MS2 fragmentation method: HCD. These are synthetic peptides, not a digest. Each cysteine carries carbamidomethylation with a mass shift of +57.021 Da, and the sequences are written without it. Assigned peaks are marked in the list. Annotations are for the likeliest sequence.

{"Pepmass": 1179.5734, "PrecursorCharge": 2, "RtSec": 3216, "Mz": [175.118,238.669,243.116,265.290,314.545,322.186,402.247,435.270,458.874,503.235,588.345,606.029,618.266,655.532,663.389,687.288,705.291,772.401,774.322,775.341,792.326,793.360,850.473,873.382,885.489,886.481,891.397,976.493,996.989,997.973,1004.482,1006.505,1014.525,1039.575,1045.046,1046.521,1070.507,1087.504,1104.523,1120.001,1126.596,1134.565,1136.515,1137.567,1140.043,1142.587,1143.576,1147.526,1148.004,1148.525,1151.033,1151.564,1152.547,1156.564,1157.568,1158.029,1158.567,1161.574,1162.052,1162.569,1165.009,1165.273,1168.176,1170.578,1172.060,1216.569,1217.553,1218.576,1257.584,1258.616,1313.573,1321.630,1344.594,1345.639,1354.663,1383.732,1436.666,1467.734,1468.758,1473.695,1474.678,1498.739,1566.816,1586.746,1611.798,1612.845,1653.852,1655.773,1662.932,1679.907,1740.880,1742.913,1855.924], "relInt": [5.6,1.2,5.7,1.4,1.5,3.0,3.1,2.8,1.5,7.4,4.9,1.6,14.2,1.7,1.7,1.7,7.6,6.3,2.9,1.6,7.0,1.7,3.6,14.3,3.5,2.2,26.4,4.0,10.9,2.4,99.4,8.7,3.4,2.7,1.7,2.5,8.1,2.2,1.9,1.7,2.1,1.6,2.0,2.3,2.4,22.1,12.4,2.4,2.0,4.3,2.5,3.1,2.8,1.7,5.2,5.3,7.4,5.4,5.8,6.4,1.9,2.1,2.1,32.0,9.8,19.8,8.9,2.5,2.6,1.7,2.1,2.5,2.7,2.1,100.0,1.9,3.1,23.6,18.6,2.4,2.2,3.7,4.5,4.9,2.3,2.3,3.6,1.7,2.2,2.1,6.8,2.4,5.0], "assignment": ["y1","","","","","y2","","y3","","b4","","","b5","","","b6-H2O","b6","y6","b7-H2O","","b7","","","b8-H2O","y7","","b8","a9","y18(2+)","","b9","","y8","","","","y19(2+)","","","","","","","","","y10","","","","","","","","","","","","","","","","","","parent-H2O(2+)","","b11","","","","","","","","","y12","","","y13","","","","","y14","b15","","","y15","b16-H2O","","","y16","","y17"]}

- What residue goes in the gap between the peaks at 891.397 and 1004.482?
  Here the gap is 113.085, a match for leucine or isoleucine (L/I) with its residue mass of 113.084.

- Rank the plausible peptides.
  AFFHDSSVIPDGAEISSYLFR (confidence 0.99)

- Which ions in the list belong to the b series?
  b4, b5, b6, b7, b8, b9, b11 and b15.

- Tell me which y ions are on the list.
  y1, y2, y3, y6, y7, y8, y10, y12, y13, y14, y15, y16, y17, y18 and y19.

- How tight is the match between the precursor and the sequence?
  The calculated m/z comes out at 1179.5737, for an error of -0.2 ppm.

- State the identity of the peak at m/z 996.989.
  m/z 996.989 = y18(2+); the last 18 residues (HDSSVIPDGAEISSYLFR), charge 2+.